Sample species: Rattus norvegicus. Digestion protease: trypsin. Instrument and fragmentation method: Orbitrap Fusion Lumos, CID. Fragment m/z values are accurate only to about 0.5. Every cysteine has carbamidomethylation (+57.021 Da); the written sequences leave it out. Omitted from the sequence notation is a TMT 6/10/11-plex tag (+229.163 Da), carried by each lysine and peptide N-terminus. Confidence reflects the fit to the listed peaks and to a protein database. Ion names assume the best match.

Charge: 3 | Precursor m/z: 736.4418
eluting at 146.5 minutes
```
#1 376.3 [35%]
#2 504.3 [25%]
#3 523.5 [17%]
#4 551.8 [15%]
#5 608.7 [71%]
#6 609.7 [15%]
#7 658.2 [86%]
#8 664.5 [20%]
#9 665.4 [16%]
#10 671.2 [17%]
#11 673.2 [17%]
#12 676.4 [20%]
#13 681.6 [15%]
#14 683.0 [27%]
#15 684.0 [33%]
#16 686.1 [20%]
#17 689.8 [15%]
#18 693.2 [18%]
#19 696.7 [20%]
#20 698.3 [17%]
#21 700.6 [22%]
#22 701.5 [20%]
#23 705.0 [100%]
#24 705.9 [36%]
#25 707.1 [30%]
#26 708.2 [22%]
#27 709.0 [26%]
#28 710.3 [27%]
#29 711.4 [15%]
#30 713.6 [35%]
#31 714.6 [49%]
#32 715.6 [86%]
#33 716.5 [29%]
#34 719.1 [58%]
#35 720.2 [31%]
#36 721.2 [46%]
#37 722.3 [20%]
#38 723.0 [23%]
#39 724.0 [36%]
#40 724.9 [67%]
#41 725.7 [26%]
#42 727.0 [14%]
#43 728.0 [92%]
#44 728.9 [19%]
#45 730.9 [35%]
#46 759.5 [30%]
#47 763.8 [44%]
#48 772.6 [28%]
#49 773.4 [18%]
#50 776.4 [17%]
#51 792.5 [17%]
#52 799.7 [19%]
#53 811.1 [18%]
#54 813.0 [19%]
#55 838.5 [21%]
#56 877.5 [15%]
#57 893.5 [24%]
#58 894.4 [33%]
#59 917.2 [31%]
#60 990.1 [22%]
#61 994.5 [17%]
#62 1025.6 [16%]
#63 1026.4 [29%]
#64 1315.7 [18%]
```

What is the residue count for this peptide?
Peptide length = 13 residues.

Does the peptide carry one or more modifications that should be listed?
No.

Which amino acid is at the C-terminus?
Residue: lysine (K).

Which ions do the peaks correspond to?
376.3 y1+; 504.3 y2+; 523.5 b5++; 551.8 b6++; 608.7 b7++; 658.2 b8++; 664.5 y3+; 730.9 precursor-H2O+++; 772.6 b10++; 792.5 y4+; 811.1 y12++; 893.5 y5+

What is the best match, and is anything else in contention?
KPLFTGLVTQCQK
ID confidence: 99%

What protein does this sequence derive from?
NAD(P)H-hydrate epimerase (Naxe, B0BNM1), residues 142 to 154 (shared; other genes: 1).

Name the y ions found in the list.
y1, y2, y3, y4, y5 and y12.

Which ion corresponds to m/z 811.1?
It is y12++ at m/z 811.1: the last 12 residues (PLFTGLVTQCQK), charge 2+.